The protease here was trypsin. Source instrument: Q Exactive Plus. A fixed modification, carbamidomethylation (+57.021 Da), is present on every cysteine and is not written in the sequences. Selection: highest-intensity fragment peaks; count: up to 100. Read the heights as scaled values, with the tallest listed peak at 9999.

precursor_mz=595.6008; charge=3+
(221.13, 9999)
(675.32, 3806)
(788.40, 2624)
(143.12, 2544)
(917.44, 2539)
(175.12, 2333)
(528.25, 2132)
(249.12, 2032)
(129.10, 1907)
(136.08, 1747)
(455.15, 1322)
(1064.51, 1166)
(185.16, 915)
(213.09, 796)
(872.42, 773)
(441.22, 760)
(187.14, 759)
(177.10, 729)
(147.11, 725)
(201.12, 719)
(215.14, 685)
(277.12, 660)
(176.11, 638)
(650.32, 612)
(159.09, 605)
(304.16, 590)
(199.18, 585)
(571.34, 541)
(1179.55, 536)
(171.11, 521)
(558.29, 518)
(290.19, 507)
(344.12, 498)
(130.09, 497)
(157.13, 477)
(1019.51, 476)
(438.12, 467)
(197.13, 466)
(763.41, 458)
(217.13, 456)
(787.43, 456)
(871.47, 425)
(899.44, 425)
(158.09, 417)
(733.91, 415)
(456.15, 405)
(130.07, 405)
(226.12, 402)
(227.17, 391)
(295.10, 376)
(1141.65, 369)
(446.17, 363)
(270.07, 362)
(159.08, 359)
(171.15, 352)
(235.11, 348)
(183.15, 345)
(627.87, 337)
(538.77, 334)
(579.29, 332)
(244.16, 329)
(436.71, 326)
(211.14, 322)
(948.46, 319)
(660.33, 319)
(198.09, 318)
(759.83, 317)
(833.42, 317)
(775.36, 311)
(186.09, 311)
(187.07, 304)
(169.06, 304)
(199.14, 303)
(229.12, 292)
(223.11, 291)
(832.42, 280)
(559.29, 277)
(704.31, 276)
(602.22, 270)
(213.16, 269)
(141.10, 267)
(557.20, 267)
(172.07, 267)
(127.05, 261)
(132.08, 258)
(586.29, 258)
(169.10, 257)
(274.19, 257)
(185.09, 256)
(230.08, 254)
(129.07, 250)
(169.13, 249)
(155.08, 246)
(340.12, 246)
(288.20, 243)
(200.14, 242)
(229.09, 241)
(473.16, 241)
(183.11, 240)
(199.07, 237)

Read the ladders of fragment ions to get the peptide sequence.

With m/z 595.6008 and charge 3+, the precursor has a neutral mass of 1783.781 Da.

y ions, from the C-terminus, starting at water plus a proton (19.018):
y1 175.12: +156.10 = R
y2 304.16: +129.04 = E
y3 441.22: +137.06 = H
y4 528.25: +87.03 = S
y5 675.32: +147.07 = F
y6 788.40: +113.08 = L/I
y7 917.44: +129.04 = E
y8 1064.51: +147.07 = F
y9 1179.55: +115.04 = D
End of the y ladder to MH+: 605.24 = a gap that this step does not resolve

So far the sequence reads <605.24>DFELFSHER, with masses in place of the unread parts. L = Leu or Ile.

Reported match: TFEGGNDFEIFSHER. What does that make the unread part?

- TFEGGN: calculated 605.245, observed 605.24
Peptide mass: 1783.780 Da (calculated).

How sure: 0.99
Marked peaks: y1-NH3 at 158.09, int EG-CO at 159.08, int EG-H2O at 169.06, int GN at 172.07, y1 at 175.12, int EG at 187.07, a2 at 221.13, int GGN at 229.09, int ND at 230.08, int FS at 235.11, b2 at 249.12, int FE at 277.12, y2 at 304.16, int GGND at 344.12, y3 at 441.22, y4 at 528.25, y5 at 675.32, y12^2 at 704.31, y13-H2O^2 at 759.83, y6 at 788.40, y7-H2O at 899.44, y7 at 917.44, y8 at 1064.51, y9 at 1179.55